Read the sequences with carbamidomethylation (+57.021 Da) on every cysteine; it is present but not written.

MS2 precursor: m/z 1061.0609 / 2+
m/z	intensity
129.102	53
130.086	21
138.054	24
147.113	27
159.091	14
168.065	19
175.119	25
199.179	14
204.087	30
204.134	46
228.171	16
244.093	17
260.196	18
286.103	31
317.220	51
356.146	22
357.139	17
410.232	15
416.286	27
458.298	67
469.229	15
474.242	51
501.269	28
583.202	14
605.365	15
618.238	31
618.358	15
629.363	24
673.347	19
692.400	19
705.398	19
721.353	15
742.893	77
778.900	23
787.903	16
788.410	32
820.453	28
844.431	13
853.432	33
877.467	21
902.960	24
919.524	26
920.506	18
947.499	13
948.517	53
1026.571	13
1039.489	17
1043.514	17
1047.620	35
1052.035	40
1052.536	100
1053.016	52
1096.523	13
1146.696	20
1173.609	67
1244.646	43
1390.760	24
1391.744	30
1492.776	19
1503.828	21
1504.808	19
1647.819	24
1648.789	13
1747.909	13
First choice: VKGTDKTFAPEEISAMVLGK
Confidence: 99%
Mods: none
Chemical formula: C94H157N23O30S
Theoretical neutral mass: 2120.1187 Da
Share of listed intensity explained: 46%
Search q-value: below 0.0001
Observed mass: 2120.107 Da
Order not fixed by the main ion series: V1-K2, G3-D5, P10-I13
Fragment ions:
- 129.10: y1-H2O
- 130.09: y1-NH3
- 147.11: y1
- 204.13: y2
- 228.17: b2
- 317.22: y3
- 356.15: internal-PEE
- 416.29: y4
- 469.23: internal-PEEI
- 501.27: b5
- 618.36: y6
- 629.36: b6
- 705.40: y7
- 778.90: b15-H2O++
- 787.90: b15++
- 844.43: b16-H2O++
- 853.43: b16++
- 877.47: b8
- 902.96: b17++
- 947.50: y18++
- 948.52: b9
- 1052.54: parent-NH3++
- 1173.61: y11
- 1244.65: y12
- 1391.74: y13
- 1492.78: y14

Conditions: Biological source: Dreissena rostriformis bugensis. Sample details: material: digestive gland. The protease used was trypsin. Recorded on Q Exactive HF-X.